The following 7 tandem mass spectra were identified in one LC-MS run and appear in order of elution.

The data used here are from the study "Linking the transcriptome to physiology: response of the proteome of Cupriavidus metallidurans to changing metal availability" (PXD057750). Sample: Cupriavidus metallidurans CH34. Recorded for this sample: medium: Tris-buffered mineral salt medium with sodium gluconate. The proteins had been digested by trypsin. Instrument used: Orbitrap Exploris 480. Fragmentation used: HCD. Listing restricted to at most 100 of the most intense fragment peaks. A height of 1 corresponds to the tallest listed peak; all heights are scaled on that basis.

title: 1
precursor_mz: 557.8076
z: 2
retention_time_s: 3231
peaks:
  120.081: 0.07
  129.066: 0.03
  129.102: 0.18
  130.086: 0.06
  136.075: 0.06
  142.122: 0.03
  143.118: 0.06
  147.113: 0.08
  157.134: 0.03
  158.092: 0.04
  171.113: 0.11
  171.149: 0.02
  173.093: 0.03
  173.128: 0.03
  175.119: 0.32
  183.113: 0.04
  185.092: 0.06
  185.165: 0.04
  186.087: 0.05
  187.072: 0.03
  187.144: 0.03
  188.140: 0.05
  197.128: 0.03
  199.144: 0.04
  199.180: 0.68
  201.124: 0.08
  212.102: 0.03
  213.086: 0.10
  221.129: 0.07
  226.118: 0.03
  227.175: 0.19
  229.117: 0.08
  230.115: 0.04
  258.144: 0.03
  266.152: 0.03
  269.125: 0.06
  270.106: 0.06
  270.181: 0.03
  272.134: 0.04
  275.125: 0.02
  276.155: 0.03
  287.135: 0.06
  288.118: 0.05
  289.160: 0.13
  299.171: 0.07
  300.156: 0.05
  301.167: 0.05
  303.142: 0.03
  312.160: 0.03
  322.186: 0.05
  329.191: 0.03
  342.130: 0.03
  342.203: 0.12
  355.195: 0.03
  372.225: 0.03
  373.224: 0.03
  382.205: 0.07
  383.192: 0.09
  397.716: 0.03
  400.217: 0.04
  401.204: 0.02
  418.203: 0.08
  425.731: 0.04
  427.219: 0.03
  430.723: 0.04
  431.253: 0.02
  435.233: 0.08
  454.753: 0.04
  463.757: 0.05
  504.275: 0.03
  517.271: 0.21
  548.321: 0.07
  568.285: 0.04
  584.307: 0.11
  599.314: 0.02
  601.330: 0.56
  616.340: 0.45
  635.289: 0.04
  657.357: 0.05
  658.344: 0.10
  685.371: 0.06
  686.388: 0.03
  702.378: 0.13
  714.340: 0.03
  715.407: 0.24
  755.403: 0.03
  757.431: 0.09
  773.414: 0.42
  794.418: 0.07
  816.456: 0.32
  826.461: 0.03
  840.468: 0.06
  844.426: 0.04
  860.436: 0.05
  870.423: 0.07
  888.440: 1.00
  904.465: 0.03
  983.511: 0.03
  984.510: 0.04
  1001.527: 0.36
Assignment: ILDATPSIER
Confidence: near certain
Elemental formula: C48H83N13O17
Monoisotopic mass: 1113.6030 Da
Error: -2.1 ppm
Share of listed intensity explained: 51%
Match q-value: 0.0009
Residues the ladder does not order: S7-E9
Annotated peaks:
158.09,y1-NH3
173.09,internal AT
173.13,internal SI-CO
175.12,y1
183.11,internal SI-H2O
185.09,internal PS
187.07,internal DA
199.18,a2
201.12,internal SI
227.18,b2
229.12,internal LD
270.11,internal DAT-H2O
287.14,y2-NH3
288.12,internal DAT
300.16,internal LDA
301.17,y5²⁺
342.20,b3
400.22,y3-NH3
401.20,internal LDAT
427.22,internal PSIE
504.28,y4
584.31,y5-NH3
601.33,y5
702.38,y6
755.40,y7-H2O
773.41,y7
870.42,y8-H2O
888.44,y8
983.51,y9-H2O
1001.53,y9

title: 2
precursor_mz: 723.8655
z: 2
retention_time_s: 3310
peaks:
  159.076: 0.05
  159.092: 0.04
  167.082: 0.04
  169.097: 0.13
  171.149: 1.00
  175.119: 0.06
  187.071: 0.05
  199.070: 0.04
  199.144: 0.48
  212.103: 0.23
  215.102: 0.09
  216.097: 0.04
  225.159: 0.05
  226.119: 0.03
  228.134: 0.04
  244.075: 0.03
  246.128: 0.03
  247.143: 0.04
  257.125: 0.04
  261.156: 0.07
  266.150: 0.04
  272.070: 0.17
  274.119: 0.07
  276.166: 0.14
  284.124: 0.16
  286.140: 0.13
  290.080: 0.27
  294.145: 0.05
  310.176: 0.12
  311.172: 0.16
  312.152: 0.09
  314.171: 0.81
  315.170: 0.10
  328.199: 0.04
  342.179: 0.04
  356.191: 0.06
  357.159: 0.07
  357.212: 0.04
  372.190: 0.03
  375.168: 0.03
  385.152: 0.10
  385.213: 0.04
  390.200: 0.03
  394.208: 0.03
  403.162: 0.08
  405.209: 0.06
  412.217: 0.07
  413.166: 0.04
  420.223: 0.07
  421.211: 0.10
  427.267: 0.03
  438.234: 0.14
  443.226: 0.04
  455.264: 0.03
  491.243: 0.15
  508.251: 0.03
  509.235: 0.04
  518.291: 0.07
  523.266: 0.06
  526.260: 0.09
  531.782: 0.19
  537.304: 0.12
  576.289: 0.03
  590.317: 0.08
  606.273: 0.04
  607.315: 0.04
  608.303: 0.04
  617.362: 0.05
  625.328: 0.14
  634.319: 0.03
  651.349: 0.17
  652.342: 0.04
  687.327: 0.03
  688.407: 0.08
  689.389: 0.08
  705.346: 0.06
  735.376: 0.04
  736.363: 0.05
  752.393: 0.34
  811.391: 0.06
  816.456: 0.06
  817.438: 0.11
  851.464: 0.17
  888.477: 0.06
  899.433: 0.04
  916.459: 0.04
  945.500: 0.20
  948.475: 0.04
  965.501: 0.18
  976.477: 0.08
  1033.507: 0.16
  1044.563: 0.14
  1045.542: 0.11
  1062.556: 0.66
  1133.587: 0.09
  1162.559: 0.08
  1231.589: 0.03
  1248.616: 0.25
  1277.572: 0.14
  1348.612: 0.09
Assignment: EC[Carbamidomethyl]LVGAGAVVTENK
Confidence: very likely
Elemental formula: C60H103N17O22S
Monoisotopic mass: 1445.7184 Da
Error: -1.4 ppm
Share of listed intensity explained: 15%
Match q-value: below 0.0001
Residues the ladder does not order: E1-C2, G7-A8, N13-K14
Annotated peaks:
261.16,y2
272.07,b2-H2O
290.08,b2
372.19,y3-H2O
375.17,a3
385.15,b3-H2O
390.20,y3
403.16,b3
491.24,y4
590.32,y5
689.39,y6
817.44,y8
888.48,y9
945.50,y10
1044.56,y11
Likely also present: VVDAPNVTNVQYK [z=2] - b2 199.14, y2 310.18, b3 314.17, y3 438.23, y4 537.30, y5 651.35, y6 752.39, y7 851.46, y8 965.50, y9 1062.56, y10 1133.59, y11 1248.62

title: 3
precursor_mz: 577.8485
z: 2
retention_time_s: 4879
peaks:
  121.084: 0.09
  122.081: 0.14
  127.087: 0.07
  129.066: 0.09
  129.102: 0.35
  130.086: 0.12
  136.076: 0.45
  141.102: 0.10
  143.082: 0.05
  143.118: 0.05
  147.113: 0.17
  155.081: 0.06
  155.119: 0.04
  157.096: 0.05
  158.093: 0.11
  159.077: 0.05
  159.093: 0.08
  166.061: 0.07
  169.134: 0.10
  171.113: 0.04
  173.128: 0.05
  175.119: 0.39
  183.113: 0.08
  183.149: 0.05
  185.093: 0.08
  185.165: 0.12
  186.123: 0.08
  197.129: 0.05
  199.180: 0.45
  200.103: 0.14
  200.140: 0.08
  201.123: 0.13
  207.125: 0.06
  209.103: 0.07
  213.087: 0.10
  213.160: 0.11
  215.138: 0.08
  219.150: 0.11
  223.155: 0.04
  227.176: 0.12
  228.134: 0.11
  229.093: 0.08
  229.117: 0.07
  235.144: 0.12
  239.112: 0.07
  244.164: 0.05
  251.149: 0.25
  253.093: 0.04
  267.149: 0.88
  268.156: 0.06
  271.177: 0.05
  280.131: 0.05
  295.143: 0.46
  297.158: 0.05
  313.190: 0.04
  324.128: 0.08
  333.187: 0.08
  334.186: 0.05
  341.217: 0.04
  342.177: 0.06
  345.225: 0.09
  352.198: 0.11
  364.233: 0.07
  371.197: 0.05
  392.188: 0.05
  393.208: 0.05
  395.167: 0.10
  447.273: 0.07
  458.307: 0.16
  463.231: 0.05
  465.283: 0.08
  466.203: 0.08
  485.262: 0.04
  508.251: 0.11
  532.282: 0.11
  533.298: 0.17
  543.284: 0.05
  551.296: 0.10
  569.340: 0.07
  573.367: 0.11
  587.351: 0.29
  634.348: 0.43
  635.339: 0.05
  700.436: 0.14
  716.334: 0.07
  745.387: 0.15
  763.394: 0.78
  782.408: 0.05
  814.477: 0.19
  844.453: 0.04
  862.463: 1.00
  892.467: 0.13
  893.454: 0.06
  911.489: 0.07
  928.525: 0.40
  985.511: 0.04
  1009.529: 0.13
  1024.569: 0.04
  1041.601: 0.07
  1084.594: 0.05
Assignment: LLNNIEIVAR
Confidence: near certain
Elemental formula: C51H91N15O15
Monoisotopic mass: 1153.6819 Da
Error: +0.5 ppm
Share of listed intensity explained: 20%
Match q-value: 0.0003
Residues the ladder does not order: V8-A9
Annotated peaks:
158.09,y1-NH3
175.12,y1
199.18,a2
227.18,b2
341.22,b3
345.23,y3
458.31,y4
569.34,p-NH3²⁺
587.35,y5
700.44,y6
814.48,y7
911.49,y8-NH3
928.53,y8
1024.57,y9-NH3
1041.60,y9
Likely also present: FFVETSLGTR [z=2] - b2 295.14, y3 333.19, y6 634.35, y7 763.39, y8 862.46, y9 1009.53

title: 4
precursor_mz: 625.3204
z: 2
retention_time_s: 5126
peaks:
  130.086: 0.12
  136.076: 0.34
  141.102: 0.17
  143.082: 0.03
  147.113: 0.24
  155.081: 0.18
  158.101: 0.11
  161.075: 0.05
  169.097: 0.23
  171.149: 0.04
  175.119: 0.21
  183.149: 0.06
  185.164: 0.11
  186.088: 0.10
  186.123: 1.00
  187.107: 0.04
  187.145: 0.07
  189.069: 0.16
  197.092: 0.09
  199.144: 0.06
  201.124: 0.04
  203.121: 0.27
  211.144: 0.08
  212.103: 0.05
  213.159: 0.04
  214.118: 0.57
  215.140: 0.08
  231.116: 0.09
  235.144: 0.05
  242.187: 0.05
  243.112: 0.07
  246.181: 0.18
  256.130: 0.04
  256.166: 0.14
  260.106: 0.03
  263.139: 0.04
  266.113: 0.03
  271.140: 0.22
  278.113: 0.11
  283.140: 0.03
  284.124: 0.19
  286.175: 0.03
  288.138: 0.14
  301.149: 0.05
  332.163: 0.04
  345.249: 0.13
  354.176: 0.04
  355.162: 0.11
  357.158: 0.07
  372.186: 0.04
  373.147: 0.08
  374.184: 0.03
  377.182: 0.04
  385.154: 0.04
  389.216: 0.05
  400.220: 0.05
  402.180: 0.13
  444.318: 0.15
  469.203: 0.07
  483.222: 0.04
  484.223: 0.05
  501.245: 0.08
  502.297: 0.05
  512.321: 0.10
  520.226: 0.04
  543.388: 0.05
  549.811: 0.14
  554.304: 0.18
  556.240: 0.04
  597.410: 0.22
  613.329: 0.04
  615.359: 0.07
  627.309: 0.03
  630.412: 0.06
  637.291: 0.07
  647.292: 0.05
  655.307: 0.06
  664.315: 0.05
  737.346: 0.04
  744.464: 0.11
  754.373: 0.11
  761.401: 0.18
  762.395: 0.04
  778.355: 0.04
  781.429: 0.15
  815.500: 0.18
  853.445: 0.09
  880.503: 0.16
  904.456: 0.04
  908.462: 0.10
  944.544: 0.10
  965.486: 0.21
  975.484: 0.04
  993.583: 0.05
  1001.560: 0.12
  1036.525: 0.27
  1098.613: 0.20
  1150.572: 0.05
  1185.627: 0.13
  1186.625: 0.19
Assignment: VNAGFMQIVDR
Confidence: near certain
Elemental formula: C54H88N16O16S
Monoisotopic mass: 1248.6285 Da
Error: -1.8 ppm
Share of listed intensity explained: 26%
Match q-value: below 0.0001
Residues the ladder does not order: M6-Q7, V9-D10
Annotated peaks:
175.12,y1
186.12,a2
197.09,b2-NH3
214.12,b2
372.19,y3-NH3
389.22,y3
502.30,y4
613.33,y5-NH3
761.40,y6
908.46,y7
965.49,y8
1036.53,y9
1150.57,y10
Likely also present: AALIVNLPGQPR [z=2] - b2 143.08, b3 256.17, y5 554.30, y7 781.43, y8 880.50, y9 993.58

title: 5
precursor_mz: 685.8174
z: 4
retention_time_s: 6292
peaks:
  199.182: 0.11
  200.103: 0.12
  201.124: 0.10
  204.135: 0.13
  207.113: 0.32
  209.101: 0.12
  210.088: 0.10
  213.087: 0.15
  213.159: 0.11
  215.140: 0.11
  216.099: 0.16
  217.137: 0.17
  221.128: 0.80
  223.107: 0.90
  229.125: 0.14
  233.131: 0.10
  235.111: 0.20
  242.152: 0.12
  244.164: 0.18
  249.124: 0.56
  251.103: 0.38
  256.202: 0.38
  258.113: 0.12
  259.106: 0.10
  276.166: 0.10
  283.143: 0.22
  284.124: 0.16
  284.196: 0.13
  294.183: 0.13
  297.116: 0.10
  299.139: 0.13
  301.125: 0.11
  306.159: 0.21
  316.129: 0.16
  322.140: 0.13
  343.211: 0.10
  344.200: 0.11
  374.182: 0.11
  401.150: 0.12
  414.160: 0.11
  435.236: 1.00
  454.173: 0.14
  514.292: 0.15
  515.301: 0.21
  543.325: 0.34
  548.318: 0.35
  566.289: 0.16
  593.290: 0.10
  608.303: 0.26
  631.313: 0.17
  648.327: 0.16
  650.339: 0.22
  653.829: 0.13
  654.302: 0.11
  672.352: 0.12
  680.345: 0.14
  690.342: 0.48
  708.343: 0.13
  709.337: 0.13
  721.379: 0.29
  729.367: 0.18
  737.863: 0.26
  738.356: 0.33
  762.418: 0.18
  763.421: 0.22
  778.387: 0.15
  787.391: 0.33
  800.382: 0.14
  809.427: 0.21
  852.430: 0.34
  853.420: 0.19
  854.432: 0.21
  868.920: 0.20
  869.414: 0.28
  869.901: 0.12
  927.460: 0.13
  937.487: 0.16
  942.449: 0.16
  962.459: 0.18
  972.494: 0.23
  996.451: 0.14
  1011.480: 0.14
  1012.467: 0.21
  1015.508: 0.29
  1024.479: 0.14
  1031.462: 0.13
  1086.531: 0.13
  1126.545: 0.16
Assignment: SGAWEYYFYVDVEGHQHEPAVTR
Confidence: very likely
Elemental formula: C126H170N32O38
Monoisotopic mass: 2739.2354 Da
Error: +1.9 ppm
Share of listed intensity explained: 15%
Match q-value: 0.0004
Residues the ladder does not order: S1-A3, W4-Y7, V12-E13, G14-H15, H17-E18, P19-V21, T22-R23
Annotated peaks:
216.10,b3
276.17,y2
543.33,y5
566.29,y10²⁺
680.35,y12²⁺
737.86,y13²⁺
778.39,y14-H2O²⁺
787.39,y14²⁺
809.43,y7
868.92,y15²⁺
869.41,y15²⁺ isotope
937.49,y8
942.45,y16²⁺

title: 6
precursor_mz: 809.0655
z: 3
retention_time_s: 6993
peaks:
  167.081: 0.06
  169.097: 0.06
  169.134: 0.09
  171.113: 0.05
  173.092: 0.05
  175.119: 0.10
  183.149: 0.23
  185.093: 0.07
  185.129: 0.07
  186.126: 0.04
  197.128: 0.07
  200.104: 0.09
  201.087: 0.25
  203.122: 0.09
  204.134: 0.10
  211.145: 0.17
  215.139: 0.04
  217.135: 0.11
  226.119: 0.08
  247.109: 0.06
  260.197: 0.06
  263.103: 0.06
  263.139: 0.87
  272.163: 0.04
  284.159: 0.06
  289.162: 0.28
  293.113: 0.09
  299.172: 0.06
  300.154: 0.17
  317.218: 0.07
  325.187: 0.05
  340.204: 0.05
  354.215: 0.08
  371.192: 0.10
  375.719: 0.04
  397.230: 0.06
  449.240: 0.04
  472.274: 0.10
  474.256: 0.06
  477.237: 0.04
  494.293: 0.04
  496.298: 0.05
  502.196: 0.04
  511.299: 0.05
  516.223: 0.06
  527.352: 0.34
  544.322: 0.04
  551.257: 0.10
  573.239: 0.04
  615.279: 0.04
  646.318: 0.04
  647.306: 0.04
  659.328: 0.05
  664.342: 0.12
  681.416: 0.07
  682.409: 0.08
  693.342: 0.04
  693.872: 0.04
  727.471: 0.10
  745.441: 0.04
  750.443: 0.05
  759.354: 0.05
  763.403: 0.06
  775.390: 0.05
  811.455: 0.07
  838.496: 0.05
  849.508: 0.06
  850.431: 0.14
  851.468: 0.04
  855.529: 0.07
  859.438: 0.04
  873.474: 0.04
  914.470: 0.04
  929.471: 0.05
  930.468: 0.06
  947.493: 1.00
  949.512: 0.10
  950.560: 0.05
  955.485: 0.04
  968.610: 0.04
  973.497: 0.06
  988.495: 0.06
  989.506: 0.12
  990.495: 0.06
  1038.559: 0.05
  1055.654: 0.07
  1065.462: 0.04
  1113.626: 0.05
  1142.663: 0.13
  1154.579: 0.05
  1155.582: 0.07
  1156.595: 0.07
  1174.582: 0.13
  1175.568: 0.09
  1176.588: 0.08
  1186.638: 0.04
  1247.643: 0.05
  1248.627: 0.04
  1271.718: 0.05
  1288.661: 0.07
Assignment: AEVAQFQSM[Oxidation]GINSVPSVIFDNR
Confidence: near certain
Elemental formula: C105H165N29O35S
Monoisotopic mass: 2424.1744 Da
Error: +0.1 ppm
Share of listed intensity explained: 31%
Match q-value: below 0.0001
Residues the ladder does not order: A1-E2, Q5-F6, Q7-G10, N12-V14, F19-D20
Annotated peaks:
173.09,a2
175.12,y1
201.09,b2
272.16,a3
284.16,internal SVP
289.16,y2
299.17,internal VAQ
300.15,b3
371.19,b4
474.26,y8²⁺
551.26,y4
646.32,b6
647.31,y5-NH3
664.34,y5
763.40,y6
850.43,y7
929.47,y8-H2O
930.47,y8-NH3
947.49,y8
1065.46,b10
1247.64,y11

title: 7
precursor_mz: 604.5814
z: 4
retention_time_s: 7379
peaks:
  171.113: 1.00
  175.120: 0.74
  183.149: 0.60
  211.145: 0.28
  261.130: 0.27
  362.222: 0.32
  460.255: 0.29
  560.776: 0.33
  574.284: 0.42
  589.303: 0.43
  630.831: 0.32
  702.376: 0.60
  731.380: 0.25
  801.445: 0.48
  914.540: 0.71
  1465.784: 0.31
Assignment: GLAPLYVVHGDEHLLVLEAVDR
Confidence: very likely
Elemental formula: C110H175N29O32
Monoisotopic mass: 2414.2958 Da
Error: +0.3 ppm
Share of listed intensity explained: 74%
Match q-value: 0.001
Residues the ladder does not order: G1-L2, A3-H9, G10-L14, A19-D21
Annotated peaks:
171.11,b2
175.12,y1
183.15,internal PL-CO
211.15,internal PL
460.26,y4
589.30,y5
702.38,y6
801.45,y7
914.54,y8
1465.78,y13